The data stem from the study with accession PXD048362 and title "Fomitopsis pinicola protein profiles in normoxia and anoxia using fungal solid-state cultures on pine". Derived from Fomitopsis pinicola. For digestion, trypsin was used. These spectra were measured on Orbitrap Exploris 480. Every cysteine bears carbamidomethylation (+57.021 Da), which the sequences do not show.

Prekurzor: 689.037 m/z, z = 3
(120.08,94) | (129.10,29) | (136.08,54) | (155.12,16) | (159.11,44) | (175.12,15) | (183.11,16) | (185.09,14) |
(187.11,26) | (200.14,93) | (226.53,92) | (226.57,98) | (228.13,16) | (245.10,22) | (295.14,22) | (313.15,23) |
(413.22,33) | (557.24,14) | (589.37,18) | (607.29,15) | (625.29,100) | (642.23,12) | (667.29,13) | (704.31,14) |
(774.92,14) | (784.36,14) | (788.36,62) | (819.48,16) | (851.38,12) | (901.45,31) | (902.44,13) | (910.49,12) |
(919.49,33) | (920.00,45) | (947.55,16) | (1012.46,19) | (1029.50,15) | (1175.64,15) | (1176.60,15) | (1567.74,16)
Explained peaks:
y1: 175.12
y5: 589.37
y7: 819.48
y8: 947.55
y10: 1175.64
y14²⁺: 774.92
y17²⁺: 919.49
b2: 228.13
y17-H2O²⁺: 910.49
a2: 200.14
y17²⁺ iso1: 920.00
Rank 1: NISTTTGSKDLQMVSITLR
Conf.: good, 90%
Other candidates: none found
Molecular formula: C86H153N25O31S | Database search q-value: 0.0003 | Precursor neutral mass: 2064.089 Da | Order not fixed by the main ion series: N1-I2, S3-T5, T6-K9, D10-L11, M13-V14, S15-L18